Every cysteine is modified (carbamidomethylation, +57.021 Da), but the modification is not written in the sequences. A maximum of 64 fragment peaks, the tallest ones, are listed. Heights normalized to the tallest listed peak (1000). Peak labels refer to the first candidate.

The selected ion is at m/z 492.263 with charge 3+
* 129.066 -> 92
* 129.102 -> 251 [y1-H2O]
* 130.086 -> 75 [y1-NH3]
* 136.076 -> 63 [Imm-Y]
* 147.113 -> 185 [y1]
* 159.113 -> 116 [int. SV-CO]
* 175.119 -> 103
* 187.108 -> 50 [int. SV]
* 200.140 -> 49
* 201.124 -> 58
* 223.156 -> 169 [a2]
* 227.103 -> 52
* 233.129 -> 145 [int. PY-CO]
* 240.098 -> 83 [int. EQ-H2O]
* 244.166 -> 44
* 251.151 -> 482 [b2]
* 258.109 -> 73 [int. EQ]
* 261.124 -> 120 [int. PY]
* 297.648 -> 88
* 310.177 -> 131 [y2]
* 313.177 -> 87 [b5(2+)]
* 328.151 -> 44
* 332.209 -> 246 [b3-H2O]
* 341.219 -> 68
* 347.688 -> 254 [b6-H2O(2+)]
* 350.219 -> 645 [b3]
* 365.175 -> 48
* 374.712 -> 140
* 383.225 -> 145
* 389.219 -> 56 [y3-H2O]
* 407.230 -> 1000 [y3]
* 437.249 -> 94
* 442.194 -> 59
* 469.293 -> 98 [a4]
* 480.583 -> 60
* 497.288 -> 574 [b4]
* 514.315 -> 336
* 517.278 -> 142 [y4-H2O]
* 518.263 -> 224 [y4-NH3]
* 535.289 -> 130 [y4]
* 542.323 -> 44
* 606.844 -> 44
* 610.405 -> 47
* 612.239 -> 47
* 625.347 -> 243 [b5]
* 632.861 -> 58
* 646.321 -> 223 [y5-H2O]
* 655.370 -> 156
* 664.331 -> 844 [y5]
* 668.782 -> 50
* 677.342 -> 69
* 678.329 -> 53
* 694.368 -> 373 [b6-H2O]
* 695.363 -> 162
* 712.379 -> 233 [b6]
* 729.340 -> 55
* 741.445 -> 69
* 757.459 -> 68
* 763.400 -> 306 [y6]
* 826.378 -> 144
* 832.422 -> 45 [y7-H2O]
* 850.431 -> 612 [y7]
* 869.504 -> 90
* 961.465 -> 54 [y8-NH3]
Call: HLVFQSVEQPYK (near certain, 99%)
Mods: none
Calculated mass: 1473.7616 Da
Intensity explained: 76%
Bond coverage: 10 of 11
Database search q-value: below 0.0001
From protein: NADH dehydrogenase [ubiquinone] iron-sulfur protein 5 (Ndufs5, A0A3L7I7X9)
Species: Cricetulus griseus
Stretches of unproven order: H1-L2

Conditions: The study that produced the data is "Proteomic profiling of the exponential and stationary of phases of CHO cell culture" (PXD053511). organism=Cricetulus griseus. A non-antibody-producing CHO-K1GS cell line was grown in shake flasks to compare the proteome of exponential and stationary growth phases. Cells were harvested at 96 h (exponential, n = 4 flasks) and at 168 h (stationary, n = 4 flasks) after seeding. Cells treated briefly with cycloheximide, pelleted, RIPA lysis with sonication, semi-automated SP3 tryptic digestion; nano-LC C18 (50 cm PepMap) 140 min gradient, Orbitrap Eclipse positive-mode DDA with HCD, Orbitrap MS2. Experimental condition: strain: CHO-K1GS (non-antibody producing); material: cell pellet; medium: CD FortiCHO with 4 mM L-glutamine; treatment: cycloheximide before harvest; dose: 100 µg/ml for 5 min; time: 96 h (exponential phase). Proteins were cut into peptides with trypsin. Instrument = Orbitrap Eclipse; fragmentation = HCD.